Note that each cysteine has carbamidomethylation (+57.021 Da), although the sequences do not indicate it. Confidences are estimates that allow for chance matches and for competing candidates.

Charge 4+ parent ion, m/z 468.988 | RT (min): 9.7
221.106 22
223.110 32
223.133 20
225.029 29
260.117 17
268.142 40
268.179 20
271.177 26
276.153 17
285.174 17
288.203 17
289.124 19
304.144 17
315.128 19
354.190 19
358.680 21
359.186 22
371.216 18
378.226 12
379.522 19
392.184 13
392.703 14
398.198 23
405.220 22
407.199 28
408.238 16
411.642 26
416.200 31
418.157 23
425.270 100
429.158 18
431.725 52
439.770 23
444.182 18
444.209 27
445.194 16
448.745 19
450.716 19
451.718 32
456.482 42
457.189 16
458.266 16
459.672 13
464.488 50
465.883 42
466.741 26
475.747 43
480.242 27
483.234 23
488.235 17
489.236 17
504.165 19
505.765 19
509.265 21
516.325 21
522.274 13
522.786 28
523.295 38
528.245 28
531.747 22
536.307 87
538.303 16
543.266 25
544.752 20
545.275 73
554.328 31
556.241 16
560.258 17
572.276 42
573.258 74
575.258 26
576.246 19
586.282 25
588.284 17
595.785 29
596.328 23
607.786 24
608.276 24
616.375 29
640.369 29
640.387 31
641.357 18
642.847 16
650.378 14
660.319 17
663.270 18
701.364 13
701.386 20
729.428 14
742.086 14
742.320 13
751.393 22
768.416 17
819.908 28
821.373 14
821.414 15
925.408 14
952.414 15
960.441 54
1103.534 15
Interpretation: QRCQKEFQQSQHLR
How sure: 0.99
PTMs: only the fixed ones | Theoretical neutral mass: 1871.9173 Da | Bonds covered: 8 of 13 | Neutral mass: 1871.923 Da | Order not shown by the fragments: Q1-C3, Q9-Q11, L13-R14
Matched peaks:
- y2, 288.203
- y3, 425.270
- y6, 768.416
- y7^2+, 448.745
- y8^2+, 522.274
- b3, 445.194
- b4, 573.258
- b5, 701.364
- b7^2+, 489.236
- y2-NH3, 271.177
- y3-NH3, 408.238
- y6-NH3, 751.393
- b2-NH3, 268.142
- b7-NH3, 960.441
- b8-NH3^2+, 544.752
- precursor-H2O^4+, 464.488

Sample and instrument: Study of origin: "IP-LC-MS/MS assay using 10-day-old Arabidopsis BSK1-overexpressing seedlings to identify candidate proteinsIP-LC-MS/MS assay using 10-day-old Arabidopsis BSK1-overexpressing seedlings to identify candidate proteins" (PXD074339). The biological source of the sample is Arabidopsis thaliana. Sample conditions: material: seedlings; time: 10 days; extract: anti-GFP immunoprecipitation. Proteolysis was carried out with trypsin. Acquisition: CID on timsTOF Pro.